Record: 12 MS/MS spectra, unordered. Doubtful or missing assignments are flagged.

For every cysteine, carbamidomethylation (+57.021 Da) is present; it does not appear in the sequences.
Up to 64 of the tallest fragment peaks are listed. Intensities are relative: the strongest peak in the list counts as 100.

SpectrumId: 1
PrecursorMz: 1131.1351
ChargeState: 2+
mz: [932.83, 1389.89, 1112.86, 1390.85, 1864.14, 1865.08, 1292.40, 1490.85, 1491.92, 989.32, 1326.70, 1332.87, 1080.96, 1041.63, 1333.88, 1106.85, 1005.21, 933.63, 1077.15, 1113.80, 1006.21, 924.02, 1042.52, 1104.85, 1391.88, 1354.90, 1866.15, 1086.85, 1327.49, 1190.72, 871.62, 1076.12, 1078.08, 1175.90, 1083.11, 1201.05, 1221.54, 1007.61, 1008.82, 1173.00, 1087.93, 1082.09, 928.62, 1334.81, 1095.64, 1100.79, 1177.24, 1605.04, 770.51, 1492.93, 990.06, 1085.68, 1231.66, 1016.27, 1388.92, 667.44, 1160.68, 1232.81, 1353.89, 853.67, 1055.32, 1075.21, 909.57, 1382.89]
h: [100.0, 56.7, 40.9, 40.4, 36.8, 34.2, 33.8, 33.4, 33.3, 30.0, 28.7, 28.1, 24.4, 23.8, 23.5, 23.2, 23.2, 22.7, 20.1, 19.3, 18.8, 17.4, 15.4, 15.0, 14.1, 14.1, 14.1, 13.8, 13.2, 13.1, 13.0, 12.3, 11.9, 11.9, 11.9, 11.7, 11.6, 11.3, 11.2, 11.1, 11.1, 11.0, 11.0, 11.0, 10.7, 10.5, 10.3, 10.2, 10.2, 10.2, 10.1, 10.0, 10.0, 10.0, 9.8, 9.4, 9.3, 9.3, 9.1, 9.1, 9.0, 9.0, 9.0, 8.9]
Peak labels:
y7 667.44
b7 770.51
b8-18 853.67
b8 871.62
b9 928.62
y18^2 932.83
y19^2 989.32
y10 1007.61
y11 1106.85
y13 1332.87
y13 M+1 1333.88
y14 1389.89
y14 M+1 1390.85
y15 1490.85
y15 M+1 1491.92
y18 1864.14
y18 M+1 1865.08
Putative IDs: {"GLLLPYLTGPEVVQITSGFAGK at M+1": "fairly confident"}
PTMs: none
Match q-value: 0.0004
Species: Chlamydomonas reinhardtii

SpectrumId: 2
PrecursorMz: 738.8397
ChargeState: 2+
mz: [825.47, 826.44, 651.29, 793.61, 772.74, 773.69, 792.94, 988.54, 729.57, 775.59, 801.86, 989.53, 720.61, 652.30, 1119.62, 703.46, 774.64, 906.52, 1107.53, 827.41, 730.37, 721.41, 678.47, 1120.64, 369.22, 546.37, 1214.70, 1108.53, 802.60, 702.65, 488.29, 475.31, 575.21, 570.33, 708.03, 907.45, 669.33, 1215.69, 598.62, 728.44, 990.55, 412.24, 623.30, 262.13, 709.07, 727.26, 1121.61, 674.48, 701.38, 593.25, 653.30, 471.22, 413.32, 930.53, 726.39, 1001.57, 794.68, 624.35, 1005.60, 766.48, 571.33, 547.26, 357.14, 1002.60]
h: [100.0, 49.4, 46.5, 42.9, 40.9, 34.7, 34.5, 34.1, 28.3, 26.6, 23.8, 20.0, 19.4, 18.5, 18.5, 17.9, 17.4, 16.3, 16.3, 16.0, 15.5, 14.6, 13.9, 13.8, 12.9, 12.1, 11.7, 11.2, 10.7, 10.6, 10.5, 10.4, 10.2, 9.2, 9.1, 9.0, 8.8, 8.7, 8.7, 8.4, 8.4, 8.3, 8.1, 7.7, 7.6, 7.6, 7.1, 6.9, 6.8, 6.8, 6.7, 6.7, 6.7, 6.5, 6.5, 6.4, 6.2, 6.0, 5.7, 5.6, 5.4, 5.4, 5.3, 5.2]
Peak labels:
b4 357.14
y3 369.22
b5-17 471.22
b5 488.29
a6 623.30
b6 651.29
b6 M+1 652.30
y6 728.44
p-18^2 729.57
y7 825.47
y7 M+1 826.44
y8 988.54
y8 M+1 989.53
b10 1107.53
b10 M+1 1108.53
y9 1119.62
y9 M+1 1120.64
Putative IDs: {"APGMMYPPMMPPR at M+1": "confident"}
PTMs: none
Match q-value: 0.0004

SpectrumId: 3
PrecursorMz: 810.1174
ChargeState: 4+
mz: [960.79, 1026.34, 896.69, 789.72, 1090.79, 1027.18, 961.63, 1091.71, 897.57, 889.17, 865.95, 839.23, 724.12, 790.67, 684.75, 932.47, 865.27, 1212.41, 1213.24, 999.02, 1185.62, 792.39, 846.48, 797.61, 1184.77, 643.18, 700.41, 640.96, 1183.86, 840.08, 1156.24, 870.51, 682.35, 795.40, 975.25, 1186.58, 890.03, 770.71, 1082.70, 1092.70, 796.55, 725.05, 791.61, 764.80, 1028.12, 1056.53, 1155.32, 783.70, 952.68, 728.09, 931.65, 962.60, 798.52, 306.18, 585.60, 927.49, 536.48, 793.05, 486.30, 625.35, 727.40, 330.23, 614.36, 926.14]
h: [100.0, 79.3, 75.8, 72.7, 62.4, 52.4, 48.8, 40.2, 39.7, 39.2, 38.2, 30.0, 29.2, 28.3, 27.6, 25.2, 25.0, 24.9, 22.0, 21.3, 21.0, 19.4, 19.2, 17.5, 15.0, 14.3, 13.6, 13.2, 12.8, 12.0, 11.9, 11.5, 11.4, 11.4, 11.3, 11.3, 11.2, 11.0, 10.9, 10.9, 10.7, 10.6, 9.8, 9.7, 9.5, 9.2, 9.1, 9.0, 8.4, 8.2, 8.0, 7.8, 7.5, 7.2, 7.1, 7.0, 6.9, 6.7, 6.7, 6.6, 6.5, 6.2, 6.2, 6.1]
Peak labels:
y2 306.18
y8^2 536.48
b6-18 625.35
y15^3 640.96
b6 643.18
b7-18 682.35
b7 700.41
y11^2 724.12
y17^3 727.40
y19^3 or y12^2 789.72
b8-18 795.40
y22^3 865.27
b9 870.51
y23^3 889.17
y14^2 896.69
b10 927.49
y15^2 960.79
y16^2 1026.34
b11 1056.53
y17^2 1090.79
y18^2 1155.32
y19^2 1183.86
b12 1185.62
b12 M+1 1186.58
y20^2 1212.41
Putative IDs: {"ELAEEAGLGGEEMQDVMYLVTEYKEDMR at M+2": "leaning", "ELAEEAGLGGEEMQ(deam)DVMYLVTEYKEDMR at M+1": "doubtful"}
Species: Chlamydomonas reinhardtii

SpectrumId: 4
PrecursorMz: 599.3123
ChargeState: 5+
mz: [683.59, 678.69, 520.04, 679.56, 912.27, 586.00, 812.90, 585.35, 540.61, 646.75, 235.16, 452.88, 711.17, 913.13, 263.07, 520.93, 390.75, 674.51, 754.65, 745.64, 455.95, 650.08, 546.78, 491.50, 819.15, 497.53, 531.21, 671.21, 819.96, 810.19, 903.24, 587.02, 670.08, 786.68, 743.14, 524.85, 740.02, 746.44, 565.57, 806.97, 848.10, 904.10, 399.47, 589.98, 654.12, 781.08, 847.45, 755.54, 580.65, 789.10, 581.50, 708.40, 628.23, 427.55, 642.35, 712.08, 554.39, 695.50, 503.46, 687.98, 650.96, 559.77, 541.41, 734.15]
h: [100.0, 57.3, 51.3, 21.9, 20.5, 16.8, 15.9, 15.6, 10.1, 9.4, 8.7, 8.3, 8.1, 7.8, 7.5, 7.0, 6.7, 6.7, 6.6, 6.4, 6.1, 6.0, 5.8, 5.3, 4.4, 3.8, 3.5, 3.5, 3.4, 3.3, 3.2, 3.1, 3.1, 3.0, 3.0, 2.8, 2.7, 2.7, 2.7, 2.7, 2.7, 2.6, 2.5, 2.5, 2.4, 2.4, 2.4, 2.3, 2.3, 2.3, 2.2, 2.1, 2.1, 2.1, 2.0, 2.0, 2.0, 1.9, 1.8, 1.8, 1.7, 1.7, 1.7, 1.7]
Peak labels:
a2 235.16
b2 263.07
y13^3 452.88
y10^2 520.04
y11^2 585.35
b5 628.23
y13^2 678.69
b12^2 711.17
b15^2 847.45
b16^2 912.27
Putative IDs: {"YVFFAFPHIAINSEGEMGALSRPGRPK at M+1": "confident"}
PTMs: none
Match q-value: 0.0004

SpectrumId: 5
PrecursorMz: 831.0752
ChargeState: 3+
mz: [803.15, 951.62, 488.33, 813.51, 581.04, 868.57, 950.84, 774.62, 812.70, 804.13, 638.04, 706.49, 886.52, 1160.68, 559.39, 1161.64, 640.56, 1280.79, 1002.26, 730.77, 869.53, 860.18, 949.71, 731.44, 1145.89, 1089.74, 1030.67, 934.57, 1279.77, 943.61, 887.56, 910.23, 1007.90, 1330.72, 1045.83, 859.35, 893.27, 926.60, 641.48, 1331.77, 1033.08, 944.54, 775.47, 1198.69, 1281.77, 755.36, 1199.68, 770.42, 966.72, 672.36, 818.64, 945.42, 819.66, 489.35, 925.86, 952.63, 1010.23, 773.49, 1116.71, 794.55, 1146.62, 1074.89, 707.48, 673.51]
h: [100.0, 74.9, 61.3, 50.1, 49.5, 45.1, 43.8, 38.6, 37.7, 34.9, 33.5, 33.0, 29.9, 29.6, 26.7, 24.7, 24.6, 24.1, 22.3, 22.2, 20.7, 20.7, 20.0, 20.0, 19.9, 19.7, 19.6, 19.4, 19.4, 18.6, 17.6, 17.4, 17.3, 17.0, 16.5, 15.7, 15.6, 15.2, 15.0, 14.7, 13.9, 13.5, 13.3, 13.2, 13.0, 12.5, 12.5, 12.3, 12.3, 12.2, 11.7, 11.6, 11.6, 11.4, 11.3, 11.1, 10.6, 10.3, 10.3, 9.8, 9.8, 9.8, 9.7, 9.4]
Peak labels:
y5 488.33
y5 M+1 489.35
y6 559.39
y11^2 581.04
y12^2 638.04
b7 672.36
y7 706.49
y7 M+1 707.48
b8 773.49
y14^2 774.62
y15^2 803.15
b9-18 868.57
b9-18 M+1 869.53
b9 886.52
b9 M+1 887.56
b17^2 893.27
y17^2 910.23
y9 934.57
b10 943.61
b10 M+1 944.54
b18^2 966.72
b19^2 1002.26
y19^2 1010.23
b11 or b20^2 1030.67
y20^2 1045.83
y11 1160.68
y11 M+1 1161.64
b12-18 1198.69
b12-18 M+1 1199.68
b13 1330.72
b13 M+1 1331.77
Putative IDs: {"MAVVAEATLGSWNPEVEFAGNAAR at M+1": "confident"}
PTMs: none
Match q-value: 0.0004
Species: Chlamydomonas reinhardtii

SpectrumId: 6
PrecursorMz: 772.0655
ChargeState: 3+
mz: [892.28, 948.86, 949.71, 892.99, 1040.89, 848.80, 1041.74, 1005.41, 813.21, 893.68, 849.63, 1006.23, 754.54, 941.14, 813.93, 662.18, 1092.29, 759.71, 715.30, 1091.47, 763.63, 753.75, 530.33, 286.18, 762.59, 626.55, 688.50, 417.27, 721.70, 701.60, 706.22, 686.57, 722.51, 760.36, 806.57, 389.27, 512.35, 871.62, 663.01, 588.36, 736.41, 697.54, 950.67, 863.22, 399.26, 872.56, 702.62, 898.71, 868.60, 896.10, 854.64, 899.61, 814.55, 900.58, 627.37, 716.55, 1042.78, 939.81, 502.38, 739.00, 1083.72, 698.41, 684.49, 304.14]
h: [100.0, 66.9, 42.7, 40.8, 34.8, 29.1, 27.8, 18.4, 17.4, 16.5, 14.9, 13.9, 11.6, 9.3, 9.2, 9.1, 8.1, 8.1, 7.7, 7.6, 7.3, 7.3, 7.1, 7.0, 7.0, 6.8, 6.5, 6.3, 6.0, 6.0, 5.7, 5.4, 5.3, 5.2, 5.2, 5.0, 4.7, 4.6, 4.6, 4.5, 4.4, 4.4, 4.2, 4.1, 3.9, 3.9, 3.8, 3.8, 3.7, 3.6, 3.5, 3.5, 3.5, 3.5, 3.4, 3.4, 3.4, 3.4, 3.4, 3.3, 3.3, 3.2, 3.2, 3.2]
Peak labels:
b3 304.14
b4 417.27
b5-18 512.35
b5 530.33
y5 588.36
y13^2 662.18
y14^2 697.54
y7-18 754.54
b17^2 806.57
y16^2 813.21
y17^2 848.80
y8 871.62
y18^2 892.28
y19^2 948.86
y20^2 1005.41
y21^2 1040.89
b22^2 1083.72
Putative IDs: {"MTALLSACAAAGHGEVALAELQK at M+2": "confident"}
PTMs: only the fixed ones
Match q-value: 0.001
Species: Chlamydomonas reinhardtii

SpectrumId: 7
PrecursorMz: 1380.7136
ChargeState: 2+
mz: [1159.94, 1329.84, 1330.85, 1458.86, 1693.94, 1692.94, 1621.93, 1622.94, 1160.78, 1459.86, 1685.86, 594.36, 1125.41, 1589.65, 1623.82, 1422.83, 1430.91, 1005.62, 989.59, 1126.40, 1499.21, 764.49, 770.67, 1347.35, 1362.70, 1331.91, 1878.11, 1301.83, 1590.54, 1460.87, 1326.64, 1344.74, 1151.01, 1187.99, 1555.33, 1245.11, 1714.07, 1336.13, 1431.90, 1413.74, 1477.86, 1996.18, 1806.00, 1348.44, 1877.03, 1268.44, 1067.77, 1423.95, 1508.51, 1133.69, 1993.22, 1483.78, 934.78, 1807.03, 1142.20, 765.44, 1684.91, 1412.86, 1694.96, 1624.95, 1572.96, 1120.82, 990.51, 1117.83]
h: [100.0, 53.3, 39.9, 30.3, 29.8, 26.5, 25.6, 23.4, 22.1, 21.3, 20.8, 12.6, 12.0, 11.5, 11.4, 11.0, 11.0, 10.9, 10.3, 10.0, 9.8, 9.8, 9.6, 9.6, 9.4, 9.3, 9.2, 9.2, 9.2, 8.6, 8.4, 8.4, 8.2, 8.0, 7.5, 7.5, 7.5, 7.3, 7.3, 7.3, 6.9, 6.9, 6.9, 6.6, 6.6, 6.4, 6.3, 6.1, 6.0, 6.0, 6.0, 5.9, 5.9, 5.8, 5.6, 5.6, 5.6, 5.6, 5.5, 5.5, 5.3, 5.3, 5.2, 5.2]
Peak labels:
y6 594.36
y8 764.49
y8 M+1 765.44
y11 1005.62
b12 1067.77
b13-18 1120.82
y12 1133.69
y24^2 1159.94
b14 1301.83
y14 1329.84
y14 M+1 1330.85
y28^2 1344.74
b15-18 1412.86
b15 1430.91
b15 M+1 1431.90
y15 1458.86
y15 M+1 1459.86
y16 1621.93
y16 M+1 1622.94
y17 1692.94
y17 M+1 1693.94
y18 1806.00
y18 M+1 1807.03
y19 1877.03
y19 M+1 1878.11
b21 1996.18
Putative IDs: {"ASIGIPGTADALAYEPVQGAIAVSTSDGK at M+1": "fairly confident"}
PTMs: none
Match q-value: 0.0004
Species: Chlamydomonas reinhardtii

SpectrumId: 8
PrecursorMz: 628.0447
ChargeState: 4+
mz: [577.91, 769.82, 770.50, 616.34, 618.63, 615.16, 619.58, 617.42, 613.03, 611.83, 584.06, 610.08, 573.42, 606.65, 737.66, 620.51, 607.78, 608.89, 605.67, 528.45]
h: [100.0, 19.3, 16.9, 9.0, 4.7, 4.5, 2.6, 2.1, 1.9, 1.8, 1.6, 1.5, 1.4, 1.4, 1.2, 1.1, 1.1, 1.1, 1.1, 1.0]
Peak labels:
y15^2 618.63
y27^3 769.82
Putative IDs: {"AEPGAEEHAAGGGHAAAGAHAGAGNAAAR at M+2": "tentative"}

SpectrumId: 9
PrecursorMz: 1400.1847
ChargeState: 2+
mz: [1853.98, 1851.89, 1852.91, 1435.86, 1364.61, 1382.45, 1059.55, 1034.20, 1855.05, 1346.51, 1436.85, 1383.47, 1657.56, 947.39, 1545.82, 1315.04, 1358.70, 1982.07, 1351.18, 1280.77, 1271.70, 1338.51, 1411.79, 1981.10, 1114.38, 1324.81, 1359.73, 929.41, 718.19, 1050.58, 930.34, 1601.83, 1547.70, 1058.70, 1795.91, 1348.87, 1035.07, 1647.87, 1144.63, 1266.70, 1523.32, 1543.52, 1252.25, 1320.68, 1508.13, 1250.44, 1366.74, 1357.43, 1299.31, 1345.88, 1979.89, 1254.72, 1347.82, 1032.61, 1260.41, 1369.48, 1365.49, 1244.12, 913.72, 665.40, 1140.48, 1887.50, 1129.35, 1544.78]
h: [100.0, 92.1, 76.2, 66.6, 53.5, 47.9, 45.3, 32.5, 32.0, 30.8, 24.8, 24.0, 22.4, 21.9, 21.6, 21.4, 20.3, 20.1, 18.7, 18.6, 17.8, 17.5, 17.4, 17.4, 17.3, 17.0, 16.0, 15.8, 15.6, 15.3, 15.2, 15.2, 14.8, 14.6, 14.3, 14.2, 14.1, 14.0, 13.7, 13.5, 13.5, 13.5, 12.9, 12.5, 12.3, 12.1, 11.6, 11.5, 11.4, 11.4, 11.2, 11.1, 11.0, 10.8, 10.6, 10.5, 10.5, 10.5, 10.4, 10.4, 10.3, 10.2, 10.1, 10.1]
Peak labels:
y6 718.19
b11-18 929.41
b11 947.39
y11 1144.63
b14 1254.72
y13 1358.70
y13 M+1 1359.73
y15 1544.78
y18 1851.89
y18 M+1 1852.91
y20 1979.89
Putative IDs: {"DGSGSCLAAGAPPLSVTLNGLAATCQGPR at M+1": "tentative"}

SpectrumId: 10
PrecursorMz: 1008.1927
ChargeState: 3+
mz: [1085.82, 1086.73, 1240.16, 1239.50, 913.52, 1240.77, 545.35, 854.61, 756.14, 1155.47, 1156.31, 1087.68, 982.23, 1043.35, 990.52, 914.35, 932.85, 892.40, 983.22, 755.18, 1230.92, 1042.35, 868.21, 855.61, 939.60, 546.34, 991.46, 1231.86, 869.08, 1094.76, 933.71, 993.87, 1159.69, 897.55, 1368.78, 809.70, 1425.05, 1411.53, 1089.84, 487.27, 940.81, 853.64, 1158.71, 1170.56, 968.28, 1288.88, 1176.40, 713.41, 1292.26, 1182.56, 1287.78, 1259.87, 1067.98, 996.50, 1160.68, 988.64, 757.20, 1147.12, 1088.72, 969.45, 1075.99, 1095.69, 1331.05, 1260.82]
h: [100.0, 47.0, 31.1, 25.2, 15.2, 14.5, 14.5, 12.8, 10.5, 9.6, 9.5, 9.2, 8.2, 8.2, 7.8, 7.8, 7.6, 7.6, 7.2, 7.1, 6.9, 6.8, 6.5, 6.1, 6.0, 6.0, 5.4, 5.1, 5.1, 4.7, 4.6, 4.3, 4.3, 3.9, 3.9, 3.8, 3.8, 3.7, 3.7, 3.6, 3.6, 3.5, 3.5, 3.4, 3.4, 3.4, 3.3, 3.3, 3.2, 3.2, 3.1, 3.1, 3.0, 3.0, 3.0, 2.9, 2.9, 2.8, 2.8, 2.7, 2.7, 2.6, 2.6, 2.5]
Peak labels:
y5 545.35
y5 M+1 546.34
b6 713.41
y8-18 854.61
b8 939.60
y19^2 1042.35
y21^2 1155.47
y11 1158.71
b22^2 1239.50
Putative IDs: {"ANFSHRPERPLTAQEEASQLVDLSGIR at M+1": "tentative", "ANFSHRPERPLTAQ(deam)EEASQLVDLSGIR": "doubtful", "AN(deam)FSHRPERPLTAQEEASQLVDLSGIR": "doubtful"}

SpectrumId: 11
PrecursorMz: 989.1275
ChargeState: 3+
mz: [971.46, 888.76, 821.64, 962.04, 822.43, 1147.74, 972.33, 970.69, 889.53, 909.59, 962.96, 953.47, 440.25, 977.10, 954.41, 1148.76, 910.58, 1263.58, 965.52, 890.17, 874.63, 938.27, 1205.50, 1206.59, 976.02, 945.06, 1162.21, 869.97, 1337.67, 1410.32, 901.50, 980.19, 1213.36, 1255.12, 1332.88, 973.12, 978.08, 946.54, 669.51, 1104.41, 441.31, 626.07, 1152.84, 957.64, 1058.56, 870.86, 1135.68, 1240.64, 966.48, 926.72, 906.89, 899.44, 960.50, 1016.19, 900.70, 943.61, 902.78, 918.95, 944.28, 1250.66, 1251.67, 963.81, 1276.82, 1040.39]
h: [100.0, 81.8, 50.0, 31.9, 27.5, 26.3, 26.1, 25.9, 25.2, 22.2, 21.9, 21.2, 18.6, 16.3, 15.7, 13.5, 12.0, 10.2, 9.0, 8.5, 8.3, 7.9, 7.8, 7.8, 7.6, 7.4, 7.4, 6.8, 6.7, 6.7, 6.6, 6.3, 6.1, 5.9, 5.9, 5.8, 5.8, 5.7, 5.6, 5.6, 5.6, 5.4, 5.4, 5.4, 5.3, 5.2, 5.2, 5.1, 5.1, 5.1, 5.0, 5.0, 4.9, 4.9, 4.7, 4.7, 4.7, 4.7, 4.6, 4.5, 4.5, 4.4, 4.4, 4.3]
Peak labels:
y4 440.25
y4 M+1 441.31
y13^2 669.51
y9-17 909.59
y9-17 M+1 910.58
b9 1104.41
y11-18 1135.68
y21^2 1147.74
b21^2 1205.50
y22^2 1240.64
y12 1250.66
y13 1337.67
Putative IDs: {"NCPIWSQFADTFCSPVQQTAADPPVK at M+1": "fairly confident"}
PTMs: only the fixed ones
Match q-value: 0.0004
Species: Chlamydomonas reinhardtii

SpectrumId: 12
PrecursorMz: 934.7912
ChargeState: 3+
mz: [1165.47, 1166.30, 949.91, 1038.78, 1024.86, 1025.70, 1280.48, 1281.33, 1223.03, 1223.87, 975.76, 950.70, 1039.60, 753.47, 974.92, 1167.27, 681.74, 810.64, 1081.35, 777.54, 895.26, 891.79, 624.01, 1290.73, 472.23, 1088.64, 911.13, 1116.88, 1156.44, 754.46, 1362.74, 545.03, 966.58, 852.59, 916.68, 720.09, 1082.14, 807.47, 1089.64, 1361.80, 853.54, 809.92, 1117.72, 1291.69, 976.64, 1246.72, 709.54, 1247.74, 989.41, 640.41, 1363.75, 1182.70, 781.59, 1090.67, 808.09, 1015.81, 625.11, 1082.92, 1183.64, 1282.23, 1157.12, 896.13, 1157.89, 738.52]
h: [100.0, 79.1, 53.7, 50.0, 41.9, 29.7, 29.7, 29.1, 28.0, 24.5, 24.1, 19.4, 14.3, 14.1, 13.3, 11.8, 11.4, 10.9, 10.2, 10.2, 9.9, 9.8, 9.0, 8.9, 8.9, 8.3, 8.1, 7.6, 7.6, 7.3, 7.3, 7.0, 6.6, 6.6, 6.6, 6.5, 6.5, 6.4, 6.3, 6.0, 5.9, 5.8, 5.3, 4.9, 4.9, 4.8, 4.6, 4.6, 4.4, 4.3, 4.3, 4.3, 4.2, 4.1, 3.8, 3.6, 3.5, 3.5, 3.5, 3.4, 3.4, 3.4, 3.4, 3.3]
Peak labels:
b5 472.23
y11^2 624.01
b7 640.41
b8 753.47
b8 M+1 754.46
y14^2 781.59
b9 852.59
y25^3 891.79
y17^2 895.26
y18^2 974.92
y19^2 1024.86
y20^2 1081.35
y9 1088.64
y9 M+1 1089.64
y22^2 1165.47
b12 1182.70
b12 M+1 1183.64
y23^2 1223.03
y11 1246.72
y11 M+1 1247.74
y24^2 1280.48
y12 1361.80
Putative IDs: {"AGLDDPAIVCGIGSIN(deam)GTPFMMIGHQK at M+2": "doubtful"}

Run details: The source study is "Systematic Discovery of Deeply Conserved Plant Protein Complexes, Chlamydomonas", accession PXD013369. The specimen is from Chlamydomonas reinhardtii. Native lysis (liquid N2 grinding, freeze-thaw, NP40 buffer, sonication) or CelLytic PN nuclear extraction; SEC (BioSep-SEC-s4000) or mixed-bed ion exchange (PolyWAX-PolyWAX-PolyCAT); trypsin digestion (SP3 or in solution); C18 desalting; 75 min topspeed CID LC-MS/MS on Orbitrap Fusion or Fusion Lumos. The digesting enzyme was trypsin. Expect fragment mass errors of up to 0.5 m/z.